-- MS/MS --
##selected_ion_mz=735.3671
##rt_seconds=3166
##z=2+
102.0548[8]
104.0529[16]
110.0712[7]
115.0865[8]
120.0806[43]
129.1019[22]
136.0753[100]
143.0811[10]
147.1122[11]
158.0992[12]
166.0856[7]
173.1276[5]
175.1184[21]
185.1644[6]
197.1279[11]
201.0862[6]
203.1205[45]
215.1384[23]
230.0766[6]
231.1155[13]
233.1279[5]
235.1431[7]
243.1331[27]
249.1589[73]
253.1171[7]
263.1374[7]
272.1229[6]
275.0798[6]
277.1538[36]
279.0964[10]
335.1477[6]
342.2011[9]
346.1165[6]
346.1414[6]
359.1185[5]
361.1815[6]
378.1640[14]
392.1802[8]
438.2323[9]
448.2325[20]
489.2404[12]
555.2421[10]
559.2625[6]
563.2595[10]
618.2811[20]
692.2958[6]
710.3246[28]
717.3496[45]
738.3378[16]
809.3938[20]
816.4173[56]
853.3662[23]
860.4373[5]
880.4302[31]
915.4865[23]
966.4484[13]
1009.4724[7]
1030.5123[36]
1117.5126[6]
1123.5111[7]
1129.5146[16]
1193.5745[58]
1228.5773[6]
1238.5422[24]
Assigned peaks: Y immonium 136.0753, a2 249.1589, y10 1193.5745, y7 816.4173, y6 717.3496, b2 277.1538, y9 1030.5123, y8 915.4865, y1 175.1184, y5 618.2811, internal YDV 378.1640, y4 489.2404, b4 555.2421, internal YD 279.0964, E immonium 102.0548, internal LYD 392.1802, y3 361.1815
Leading candidate: YLYDVVVEQGER
Confidence: near certain
Modified residues: none
Molecular formula: C66H100N16O22
Share of listed intensity explained: 47%
Backbone bonds with an ion: 9 of 11

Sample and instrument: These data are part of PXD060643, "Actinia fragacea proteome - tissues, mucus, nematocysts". The sample under study is from Actinia fragacea. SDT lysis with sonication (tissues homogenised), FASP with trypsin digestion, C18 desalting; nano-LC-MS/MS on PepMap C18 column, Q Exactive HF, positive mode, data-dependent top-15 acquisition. Sample details: material: nematocysts; extract: SDT buffer protein extract, trypsin digest. Digested with trypsin. The measurements were made on Q Exactive HF.